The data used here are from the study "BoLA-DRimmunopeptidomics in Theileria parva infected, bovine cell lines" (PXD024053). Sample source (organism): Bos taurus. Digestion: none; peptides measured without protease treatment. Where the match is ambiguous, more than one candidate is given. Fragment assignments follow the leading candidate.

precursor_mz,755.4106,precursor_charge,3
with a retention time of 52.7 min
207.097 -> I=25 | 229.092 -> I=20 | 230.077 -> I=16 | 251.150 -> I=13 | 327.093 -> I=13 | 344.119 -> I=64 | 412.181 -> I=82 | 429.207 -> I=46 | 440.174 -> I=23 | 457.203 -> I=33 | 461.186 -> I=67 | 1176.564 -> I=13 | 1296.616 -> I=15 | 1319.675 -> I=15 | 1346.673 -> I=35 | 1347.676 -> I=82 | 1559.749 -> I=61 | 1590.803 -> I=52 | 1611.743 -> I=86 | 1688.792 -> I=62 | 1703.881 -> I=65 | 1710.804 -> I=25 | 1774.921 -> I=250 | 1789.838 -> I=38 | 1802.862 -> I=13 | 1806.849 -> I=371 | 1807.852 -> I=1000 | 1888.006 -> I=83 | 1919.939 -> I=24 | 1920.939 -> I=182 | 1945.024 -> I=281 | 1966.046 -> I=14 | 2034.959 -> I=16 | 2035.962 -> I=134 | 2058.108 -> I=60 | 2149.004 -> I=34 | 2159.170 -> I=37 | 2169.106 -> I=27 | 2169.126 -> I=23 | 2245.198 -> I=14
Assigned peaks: y2 +TS = 207.097; y13 = 1319.675; b2 +IH = 251.150; b14 = 1590.803; b15 +I = 1703.881; b16 +A = 1774.921; b17 +I = 1888.006; b18 +G = 1945.024; b19 +L = 2058.108; b20 +T = 2159.170
Interpretation: IHSKPPREQLGTMDIAIGLTS - 90%
Mods: none
Mass error: +4.6 ppm
Share of listed intensity explained: 25%
Residues whose order the peaks leave open: I1-H2, S3-E8, Q9-D14
Likely also present: GGNDLPVWEYAHRHGIPDET, 3+, precursor 755.02. Ions: b3 = 229.092; b4 = 344.119; b5 = 457.203; y4 = 461.186; b16 = 1802.862; y15 = 1806.849; y16 = 1919.939; y17 = 2034.959; y18 = 2149.004